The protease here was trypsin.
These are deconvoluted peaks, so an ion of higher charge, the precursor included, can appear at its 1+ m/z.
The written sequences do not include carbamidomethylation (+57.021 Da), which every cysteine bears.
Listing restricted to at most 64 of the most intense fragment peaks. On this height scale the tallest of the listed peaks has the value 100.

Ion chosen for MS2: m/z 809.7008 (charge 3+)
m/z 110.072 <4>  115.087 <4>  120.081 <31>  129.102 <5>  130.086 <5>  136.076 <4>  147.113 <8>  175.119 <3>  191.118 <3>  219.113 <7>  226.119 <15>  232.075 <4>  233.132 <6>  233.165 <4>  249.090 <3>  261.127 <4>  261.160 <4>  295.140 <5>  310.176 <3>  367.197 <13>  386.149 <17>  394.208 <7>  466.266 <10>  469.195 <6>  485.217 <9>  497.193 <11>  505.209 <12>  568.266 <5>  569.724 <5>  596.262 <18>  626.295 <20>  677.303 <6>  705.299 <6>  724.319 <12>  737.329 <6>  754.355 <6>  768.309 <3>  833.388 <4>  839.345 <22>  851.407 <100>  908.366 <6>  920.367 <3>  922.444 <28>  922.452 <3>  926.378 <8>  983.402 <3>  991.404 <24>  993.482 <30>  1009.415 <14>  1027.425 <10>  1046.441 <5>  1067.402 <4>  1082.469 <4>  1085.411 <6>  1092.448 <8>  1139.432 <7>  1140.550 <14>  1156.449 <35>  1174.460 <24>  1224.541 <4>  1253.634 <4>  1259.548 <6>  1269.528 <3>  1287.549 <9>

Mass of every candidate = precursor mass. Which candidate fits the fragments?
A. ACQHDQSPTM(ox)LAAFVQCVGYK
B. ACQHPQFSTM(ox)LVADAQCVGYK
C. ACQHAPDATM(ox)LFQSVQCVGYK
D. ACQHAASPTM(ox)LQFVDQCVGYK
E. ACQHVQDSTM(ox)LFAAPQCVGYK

The answer is E, ACQHVQDSTM(ox)LFAAPQCVGYK. For the b and y ions, the match counts are 8 for A, 8 for B, 8 for C, 9 for D and 20 for E.

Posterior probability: 99%
Interpreted peaks:
851.407 → y7
1156.449 → b10-H2O
120.081 → immonium F
993.482 → y9
922.444 → y8
1174.460 → b10
839.345 → b7
626.295 → y5
596.262 → b5
386.149 → PQC internal
226.119 → PQ internal
1009.415 → b9-H2O
1140.550 → y10
367.197 → y3
724.319 → b6
505.209 → b9-H2O^2
497.193 → b4
1027.425 → b9
466.266 → y4
1287.549 → b11
485.217 → PQCV internal
926.378 → b8
147.113 → y1
219.113 → FA internal
908.366 → b8-H2O
754.355 → y6
737.329 → y6-NH3
233.132 → M(ox)L-CO internal
1259.548 → a11
705.299 → PQCVGY internal
469.195 → a4
129.102 → y1-H2O
568.266 → a5
130.086 → y1-NH3
1253.634 → y11
261.160 → LF internal
110.072 → immonium H
233.165 → LF-CO internal
136.076 → immonium Y
261.127 → M(ox)L internal
232.075 → b2
249.090 → TM(ox) internal
310.176 → y2
1269.528 → b11-H2O
191.118 → FA-CO internal